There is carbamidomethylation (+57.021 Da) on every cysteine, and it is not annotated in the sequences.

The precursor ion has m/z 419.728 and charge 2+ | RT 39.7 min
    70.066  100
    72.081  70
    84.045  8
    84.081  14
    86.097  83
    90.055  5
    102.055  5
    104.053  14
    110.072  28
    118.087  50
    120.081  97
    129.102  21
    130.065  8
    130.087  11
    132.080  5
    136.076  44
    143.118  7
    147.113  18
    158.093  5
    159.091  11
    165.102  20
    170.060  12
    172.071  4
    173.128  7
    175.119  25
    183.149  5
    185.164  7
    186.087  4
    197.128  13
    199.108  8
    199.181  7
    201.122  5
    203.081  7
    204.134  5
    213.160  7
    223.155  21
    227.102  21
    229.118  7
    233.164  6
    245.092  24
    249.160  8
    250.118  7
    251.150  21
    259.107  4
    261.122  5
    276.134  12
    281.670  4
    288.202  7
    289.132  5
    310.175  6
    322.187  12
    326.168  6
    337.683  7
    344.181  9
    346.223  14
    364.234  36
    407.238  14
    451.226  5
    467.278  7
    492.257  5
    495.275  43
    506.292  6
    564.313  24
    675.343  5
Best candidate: HILMPEV
ID confidence: fair
Fragment assignments:
- 118.087: y1
- 344.181: y3
- 251.150: b2
- 364.234: b3
- 495.275: b4
- 229.118: y2-H2O
- 326.168: y3-H2O
- 346.223: b3-H2O
- 223.155: a2
- 467.278: a4
- 199.108: int(PE-CO)
- 227.102: int(PE)
- 70.066: imm. P
- 72.081: imm. V
- 84.045: imm. E-H2O
- 86.097: imm. L/I
- 102.055: imm. E
- 104.053: imm. M
- 110.072: imm. H

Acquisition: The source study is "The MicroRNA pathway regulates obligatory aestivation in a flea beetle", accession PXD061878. Origin (species): Psylliodes chrysocephalus. Sample conditions: material: whole body, adult females (pool of 4). Peptides were produced with trypsin as the protease. Run on Q Exactive, fragmented with HCD.